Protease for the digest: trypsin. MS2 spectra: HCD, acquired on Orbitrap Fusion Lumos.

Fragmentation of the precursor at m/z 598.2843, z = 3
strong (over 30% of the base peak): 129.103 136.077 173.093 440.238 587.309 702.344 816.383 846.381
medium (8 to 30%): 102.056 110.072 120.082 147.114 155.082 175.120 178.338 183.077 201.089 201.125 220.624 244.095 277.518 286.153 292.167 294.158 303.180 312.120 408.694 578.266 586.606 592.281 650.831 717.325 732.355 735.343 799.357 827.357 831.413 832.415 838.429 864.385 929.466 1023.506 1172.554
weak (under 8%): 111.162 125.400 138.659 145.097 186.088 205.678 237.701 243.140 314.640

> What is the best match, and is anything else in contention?
EAEYKNEINDFHQR
Confidence in the match: almost certain

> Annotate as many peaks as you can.
mz,ion
102.06,a1
110.07,imm(H)
120.08,imm(F)
136.08,imm(Y)
173.09,a2
175.12,y1
183.08,b2-H2O
201.09,b2
220.62,y3++
244.10,int. NE
286.15,y2-NH3
292.17,int. YK
294.16,y4++
303.18,y2
312.12,b3-H2O
408.69,y6++
440.24,y3
578.27,y9-NH3++
587.31,y4
592.28,prec-H2O+++
650.83,y10++
702.34,y5
717.33,b6-H2O
732.36,y11++
735.34,b6
799.36,y6-NH3
816.38,y6
864.39,b7
929.47,y7
1172.55,y9

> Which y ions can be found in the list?
y1, y2, y3, y4, y5, y6, y7, y9, y10 and y11.

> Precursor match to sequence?
The theoretical value, m/z 598.2798, yields a relative error of +7.5 ppm.

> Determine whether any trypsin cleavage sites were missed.
1, C-terminal to K5.